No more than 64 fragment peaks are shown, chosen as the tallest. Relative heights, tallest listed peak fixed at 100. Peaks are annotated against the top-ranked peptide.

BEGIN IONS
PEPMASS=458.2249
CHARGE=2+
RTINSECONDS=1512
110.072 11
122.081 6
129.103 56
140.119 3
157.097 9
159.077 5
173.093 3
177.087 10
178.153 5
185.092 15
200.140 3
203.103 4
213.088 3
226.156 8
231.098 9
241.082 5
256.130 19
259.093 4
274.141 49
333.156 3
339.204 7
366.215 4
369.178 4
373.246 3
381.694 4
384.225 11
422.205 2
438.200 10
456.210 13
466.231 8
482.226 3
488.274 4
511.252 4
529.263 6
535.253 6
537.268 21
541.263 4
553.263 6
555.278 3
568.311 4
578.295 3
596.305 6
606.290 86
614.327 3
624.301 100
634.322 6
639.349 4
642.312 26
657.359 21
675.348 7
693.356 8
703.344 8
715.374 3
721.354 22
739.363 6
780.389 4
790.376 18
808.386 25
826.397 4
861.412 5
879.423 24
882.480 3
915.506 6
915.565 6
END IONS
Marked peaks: 177.087 -> y2; 274.141 -> y3; 529.263 -> y6; 657.359 -> y7; 259.093 -> b2; 555.278 -> b5; 642.312 -> b6; 739.363 -> b7; 826.397 -> b8; 159.077 -> y2-H2O; 256.130 -> y3-H2O; 511.252 -> y6-H2O; 639.349 -> y7-H2O; 241.082 -> b2-H2O; 369.178 -> b3-H2O; 466.231 -> b4-H2O; 537.268 -> b5-H2O; 624.301 -> b6-H2O; 721.354 -> b7-H2O; 808.386 -> b8-H2O; 231.098 -> a2; 157.097 -> internal-SP-CO; 185.092 -> internal-SP; 226.156 -> internal-KP; 384.225 -> internal-KPAS
Plausible peptides:
1. EEKPASPSA, 99%
Modifications: none | Elemental formula: C38H62N10O16 | Monoisotopic mass: 914.4345 Da | Precursor error: +0.8 ppm | Explained intensity: 52% | Bonds covered: 6 of 8 | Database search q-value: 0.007 | From protein: Rho GTPase-activating protein 29 (ARHGAP29, Q52LW3) | Position in protein: 1180-1188 | Measured neutral mass: 914.435 Da

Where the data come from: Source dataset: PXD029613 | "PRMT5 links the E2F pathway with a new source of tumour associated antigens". Species of origin: Homo sapiens. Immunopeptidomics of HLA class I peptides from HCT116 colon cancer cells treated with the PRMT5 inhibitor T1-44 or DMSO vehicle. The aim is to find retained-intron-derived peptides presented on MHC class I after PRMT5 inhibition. Prep note: protease digestion skipped. Acquisition was done on Orbitrap Fusion Lumos.